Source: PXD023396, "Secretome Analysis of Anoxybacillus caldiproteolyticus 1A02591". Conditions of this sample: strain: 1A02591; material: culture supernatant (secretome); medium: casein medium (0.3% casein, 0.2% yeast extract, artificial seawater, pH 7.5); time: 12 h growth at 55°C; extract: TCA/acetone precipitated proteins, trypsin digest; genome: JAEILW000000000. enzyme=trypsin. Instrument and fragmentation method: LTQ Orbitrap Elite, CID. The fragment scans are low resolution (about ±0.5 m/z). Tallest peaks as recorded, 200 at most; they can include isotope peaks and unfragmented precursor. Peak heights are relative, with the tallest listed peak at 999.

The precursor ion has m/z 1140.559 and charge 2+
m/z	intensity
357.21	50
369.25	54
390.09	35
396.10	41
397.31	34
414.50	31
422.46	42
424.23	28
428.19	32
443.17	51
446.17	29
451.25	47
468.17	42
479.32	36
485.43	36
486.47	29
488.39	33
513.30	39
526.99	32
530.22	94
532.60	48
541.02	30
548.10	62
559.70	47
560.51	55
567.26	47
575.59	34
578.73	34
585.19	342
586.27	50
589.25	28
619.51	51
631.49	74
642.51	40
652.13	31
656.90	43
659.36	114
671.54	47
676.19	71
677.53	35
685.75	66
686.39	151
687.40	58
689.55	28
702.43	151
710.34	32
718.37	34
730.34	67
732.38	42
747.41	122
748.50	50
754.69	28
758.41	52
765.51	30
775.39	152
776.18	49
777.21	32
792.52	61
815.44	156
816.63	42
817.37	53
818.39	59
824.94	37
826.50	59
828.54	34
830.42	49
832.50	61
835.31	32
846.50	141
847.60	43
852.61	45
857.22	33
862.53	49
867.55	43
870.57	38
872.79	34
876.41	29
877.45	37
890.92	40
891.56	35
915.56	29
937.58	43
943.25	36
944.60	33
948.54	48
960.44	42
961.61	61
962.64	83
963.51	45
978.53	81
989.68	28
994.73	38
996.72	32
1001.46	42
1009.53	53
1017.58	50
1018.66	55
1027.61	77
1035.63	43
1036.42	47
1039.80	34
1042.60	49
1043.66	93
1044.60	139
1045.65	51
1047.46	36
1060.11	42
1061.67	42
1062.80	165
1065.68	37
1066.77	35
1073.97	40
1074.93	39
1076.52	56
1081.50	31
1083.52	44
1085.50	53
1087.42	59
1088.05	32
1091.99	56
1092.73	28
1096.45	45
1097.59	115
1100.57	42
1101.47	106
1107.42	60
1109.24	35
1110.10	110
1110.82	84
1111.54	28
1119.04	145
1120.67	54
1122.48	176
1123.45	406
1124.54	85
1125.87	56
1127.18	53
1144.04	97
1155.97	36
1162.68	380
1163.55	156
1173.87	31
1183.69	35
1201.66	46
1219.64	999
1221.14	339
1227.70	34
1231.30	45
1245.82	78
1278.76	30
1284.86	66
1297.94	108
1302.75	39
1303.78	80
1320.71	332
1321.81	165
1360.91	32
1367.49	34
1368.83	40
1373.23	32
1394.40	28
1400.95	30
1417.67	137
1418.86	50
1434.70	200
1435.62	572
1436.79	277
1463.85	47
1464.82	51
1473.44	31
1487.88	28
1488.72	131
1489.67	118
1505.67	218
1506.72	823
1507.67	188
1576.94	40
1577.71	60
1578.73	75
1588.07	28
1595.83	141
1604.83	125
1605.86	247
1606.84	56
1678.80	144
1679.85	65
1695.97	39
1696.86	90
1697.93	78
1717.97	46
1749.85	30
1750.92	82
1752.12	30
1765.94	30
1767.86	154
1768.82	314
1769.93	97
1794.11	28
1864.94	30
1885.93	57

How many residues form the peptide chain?
It has 21 residues.

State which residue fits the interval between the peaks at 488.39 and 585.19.
Difference 96.80, in line with proline (P) (residue mass 97.05).

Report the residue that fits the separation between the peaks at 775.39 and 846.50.
Gap: 71.11 | Match: alanine (A) | Residue mass: 71.04

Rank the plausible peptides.
VQEGVYVANTGPSYETPAEIR 99%

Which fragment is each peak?
357.21,b3
396.10,b4-H2O
488.39,y4
513.30,b5
585.19,y5
586.27,y5 M+1
659.36,b6-NH3
686.39,y6
687.40,y6 M+1
747.41,a7
758.41,b7-NH3
775.39,b7
815.44,y7
816.63,y7 M+1
846.50,b8
847.60,b8 M+1
962.64,y18++
978.53,y8
1044.60,b10-NH3
1045.65,b10-NH3 M+1
1100.57,b11-H2O
1101.47,b11-NH3
1162.68,y10
1163.55,y10 M+1
1219.64,y11
1320.71,y12
1321.81,y12 M+1
1417.67,y13-NH3
1418.86,y13-NH3 M+1
1434.70,y13
1488.72,y14-NH3
1489.67,y14-NH3 M+1
1505.67,y14
1577.71,b15-NH3
1604.83,y15
1678.80,b16-NH3
1679.85,b16-NH3 M+1
1749.85,y16-H2O
1750.92,y16-NH3
1752.12,y16-NH3 M+1
1767.86,y16

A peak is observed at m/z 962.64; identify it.
m/z 962.64 corresponds to y18++, i.e. the last 18 residues (GVYVANTGPSYETPAEIR), charge 2+.